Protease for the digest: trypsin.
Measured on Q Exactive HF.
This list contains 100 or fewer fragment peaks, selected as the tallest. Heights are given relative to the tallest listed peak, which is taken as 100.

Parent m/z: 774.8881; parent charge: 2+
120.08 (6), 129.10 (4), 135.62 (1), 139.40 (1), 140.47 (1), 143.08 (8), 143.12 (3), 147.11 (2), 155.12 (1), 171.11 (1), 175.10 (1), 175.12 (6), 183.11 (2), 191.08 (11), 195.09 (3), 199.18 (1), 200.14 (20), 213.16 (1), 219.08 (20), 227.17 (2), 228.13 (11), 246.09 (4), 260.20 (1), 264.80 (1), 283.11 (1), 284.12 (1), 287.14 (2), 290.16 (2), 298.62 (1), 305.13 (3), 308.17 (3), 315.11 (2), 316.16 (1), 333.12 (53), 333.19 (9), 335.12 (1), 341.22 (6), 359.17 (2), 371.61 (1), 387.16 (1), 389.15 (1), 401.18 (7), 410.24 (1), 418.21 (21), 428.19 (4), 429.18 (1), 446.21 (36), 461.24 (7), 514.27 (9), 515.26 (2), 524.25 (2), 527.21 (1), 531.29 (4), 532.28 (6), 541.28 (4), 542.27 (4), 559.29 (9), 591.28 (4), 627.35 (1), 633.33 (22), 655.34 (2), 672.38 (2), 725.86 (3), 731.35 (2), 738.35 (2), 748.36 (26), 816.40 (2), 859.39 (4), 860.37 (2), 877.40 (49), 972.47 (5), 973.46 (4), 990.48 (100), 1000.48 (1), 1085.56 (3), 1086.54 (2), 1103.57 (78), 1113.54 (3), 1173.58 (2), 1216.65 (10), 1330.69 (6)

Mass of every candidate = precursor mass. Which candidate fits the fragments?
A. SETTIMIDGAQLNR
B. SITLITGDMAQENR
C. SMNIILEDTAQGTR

Option C, SMNIILEDTAQGTR.

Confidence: firm, 99%
Assigned peaks: 175.12 y1 +R, 333.19 y3 +GT, 461.24 y4 +Q, 532.28 y5 +A, 633.33 y6 +T, 748.36 y7 +D, 877.40 y8 +E, 990.48 y9 +L, 1103.57 y10 +I, 1216.65 y11 +I, 1330.69 y12 +N, 219.08 b2 +SM, 333.12 b3 +N, 446.21 b4 +I, 559.29 b5 +I, 672.38 b6 +L, 316.16 y3-17, 514.27 y5-18, 859.39 y8-18, 860.37 y8-17, 972.47 y9-18, 973.46 y9-17, 1085.56 y10-18, 1086.54 y10-17, 315.11 b3-18, 428.19 b4-18, 429.18 b4-17, 541.28 b5-18, 542.27 b5-17, 191.08 a2, 305.13 a3, 418.21 a4, 531.29 a5, 199.18 II-28 internal, 200.14 NI-28 internal, 227.17 II internal, 228.13 NI internal, 246.09 MN internal, 341.22 NII internal, 359.17 MNI internal